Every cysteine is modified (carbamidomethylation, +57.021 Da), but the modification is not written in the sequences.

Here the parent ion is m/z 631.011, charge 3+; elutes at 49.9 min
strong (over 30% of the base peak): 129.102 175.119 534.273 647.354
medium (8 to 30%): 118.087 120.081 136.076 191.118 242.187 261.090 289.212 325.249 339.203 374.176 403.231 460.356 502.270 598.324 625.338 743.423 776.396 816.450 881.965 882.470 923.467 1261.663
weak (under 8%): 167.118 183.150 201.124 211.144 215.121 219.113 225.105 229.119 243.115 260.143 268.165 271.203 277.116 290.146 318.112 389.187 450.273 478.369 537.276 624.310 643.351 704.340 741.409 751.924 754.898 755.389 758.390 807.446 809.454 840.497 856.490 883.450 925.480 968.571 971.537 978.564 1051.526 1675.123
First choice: KMEIKPLQFEIMIDR [very high, 99%]
Theoretical neutral mass: 1890.0107 Da
Intensity explained: 57%
Backbone bonds with an ion: 13 of 14
Species: Homo sapiens
Measured neutral mass: 1890.011 Da
Labelled peaks: {"120.081": "imm(F)", "175.119": "y1+", "183.150": "internal PL-CO", "201.124": "internal ID-CO", "211.144": "internal PL", "229.119": "internal ID", "242.187": "internal IK", "243.115": "b2-NH3+", "260.143": "b2+", "261.090": "internal ME", "277.116": "internal FE", "290.146": "y2+", "339.203": "internal PLQ", "374.176": "internal MEI", "389.187": "b3+", "403.231": "y3+", "502.270": "b4+", "534.273": "y4+", "625.338": "precursor-NH3+++", "647.354": "y5+", "743.423": "y12-NH3++", "751.924": "y12++", "758.390": "y6-H2O+", "776.396": "y6+", "807.446": "y13-H2O++", "816.450": "y13++", "840.497": "b7+", "881.965": "y14++", "882.470": "y14++ M+1", "923.467": "y7+", "968.571": "b8+", "1051.526": "y8+", "1261.663": "y10+"}

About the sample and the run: The sample material stems from Homo sapiens. The proteins underwent trypsin digestion. The peptide ions were fragmented by HCD.